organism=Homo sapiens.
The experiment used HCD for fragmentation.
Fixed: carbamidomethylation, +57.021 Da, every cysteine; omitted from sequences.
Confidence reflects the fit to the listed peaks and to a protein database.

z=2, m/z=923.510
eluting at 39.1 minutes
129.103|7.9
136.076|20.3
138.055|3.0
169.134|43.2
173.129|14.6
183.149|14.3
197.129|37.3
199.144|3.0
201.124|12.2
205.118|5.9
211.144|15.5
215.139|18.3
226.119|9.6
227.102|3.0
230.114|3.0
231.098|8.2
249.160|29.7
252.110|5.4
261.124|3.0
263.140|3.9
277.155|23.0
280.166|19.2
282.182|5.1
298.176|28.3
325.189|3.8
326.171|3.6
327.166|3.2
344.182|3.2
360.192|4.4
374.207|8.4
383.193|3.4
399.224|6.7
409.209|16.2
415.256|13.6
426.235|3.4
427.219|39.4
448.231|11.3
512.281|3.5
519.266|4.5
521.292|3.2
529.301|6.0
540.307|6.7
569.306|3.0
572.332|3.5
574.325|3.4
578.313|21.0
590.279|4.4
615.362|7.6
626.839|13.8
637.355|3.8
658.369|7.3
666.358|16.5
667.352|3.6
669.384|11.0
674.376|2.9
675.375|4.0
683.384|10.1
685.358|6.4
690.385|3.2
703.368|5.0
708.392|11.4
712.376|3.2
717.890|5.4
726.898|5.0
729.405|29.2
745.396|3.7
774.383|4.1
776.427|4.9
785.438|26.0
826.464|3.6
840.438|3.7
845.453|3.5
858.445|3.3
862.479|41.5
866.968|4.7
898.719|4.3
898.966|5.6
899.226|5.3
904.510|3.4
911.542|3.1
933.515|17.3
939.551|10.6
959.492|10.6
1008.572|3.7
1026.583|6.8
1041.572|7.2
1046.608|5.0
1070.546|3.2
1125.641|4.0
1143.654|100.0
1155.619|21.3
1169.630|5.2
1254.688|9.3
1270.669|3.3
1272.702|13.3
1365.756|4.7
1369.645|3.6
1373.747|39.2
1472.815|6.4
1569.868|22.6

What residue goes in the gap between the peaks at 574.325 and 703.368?
Difference 129.043, in line with glutamine (Q) with deamidation (residue mass 129.043).

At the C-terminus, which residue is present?
Valine, V.

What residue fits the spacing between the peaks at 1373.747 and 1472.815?
The step is 99.068; valine (V) has residue mass 99.068 and matches it.

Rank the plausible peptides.
IYPVTQ[+0.9840]PLAPVHNPISV (prob. 0.99)

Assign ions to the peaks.
Imm-Y at 136.08, internal-PV-CO at 169.13, internal-VT-CO at 173.13, internal-PL-CO at 183.15, internal-PV at 197.13, internal-VT at 201.12, y_2 at 205.12, internal-PL at 211.14, internal-Q[+0.9840]P at 227.10, internal-TQ[+0.9840] at 231.10, a_2 at 249.16, internal-HN at 252.11, internal-YP at 261.12, b_2 at 277.16, internal-PVT-H2O at 280.17, internal-PLA at 282.18, internal-PVT at 298.18, internal-NPI at 325.19, internal-YPV at 360.19, b_3 at 374.21, y_4 at 415.26, internal-PVTQ[+0.9840] at 427.22, internal-PVHN at 448.23, y_5 at 529.30, y_11++ at 572.33, b_5 at 574.33, internal-PLAPVH at 615.36, internal-PVTQ[+0.9840]PL at 637.36, internal-PVHNPI at 658.37, y_6 at 666.36, a_6 at 675.38, b_6-H2O at 685.36, b_6 at 703.37, y_15-H2O++ at 776.43, y_15++ at 785.44, y_8-NH3 at 845.45, y_8 at 862.48, y_16++ at 866.97, y_9 at 933.52, y_10 at 1046.61, y_11-H2O at 1125.64, y_11 at 1143.65, y_12-H2O at 1254.69, y_12 at 1272.70, y_13 at 1373.75, y_14 at 1472.82, y_15 at 1569.87

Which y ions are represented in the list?
y2, y4, y5, y6, y8, y9, y10, y11, y12, y13, y14, y15 and y16.

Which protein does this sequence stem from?
Beta-casein (CSN2, P05814), residues 210 to 226.

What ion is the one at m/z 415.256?
m/z 415.256: y_4, the last 4 residues (PISV), charge 1+.